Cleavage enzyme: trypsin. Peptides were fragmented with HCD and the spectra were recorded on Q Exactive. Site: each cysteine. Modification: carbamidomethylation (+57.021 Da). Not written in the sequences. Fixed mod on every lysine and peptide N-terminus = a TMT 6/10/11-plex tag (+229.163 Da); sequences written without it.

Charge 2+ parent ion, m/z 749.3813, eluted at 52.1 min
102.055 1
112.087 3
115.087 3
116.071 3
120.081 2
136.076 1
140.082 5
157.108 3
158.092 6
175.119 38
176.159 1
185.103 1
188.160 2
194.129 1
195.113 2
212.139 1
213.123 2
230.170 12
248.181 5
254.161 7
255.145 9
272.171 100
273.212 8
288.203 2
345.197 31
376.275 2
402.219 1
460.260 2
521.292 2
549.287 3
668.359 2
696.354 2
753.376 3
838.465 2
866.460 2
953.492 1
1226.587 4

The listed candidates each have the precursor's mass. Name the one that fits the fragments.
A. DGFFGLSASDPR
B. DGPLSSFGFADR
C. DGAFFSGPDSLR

Answer A: DGFFGLSASDPR. Matched b and y ions per candidate: 10 for A, 3 for B and 4 for C.

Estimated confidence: very high
What each peak is:
112.087: immonium R-NH3
120.081: immonium F
157.108: y1-H2O
158.092: y1-NH3
175.119: y1
230.170: cleaved tag
254.161: y2-H2O
255.145: y2-NH3
272.171: y2
345.197: b1
402.219: b2
521.292: a3
549.287: b3
668.359: a4
696.354: b4
753.376: b5
838.465: a6
866.460: b6
953.492: b7
1226.587: b10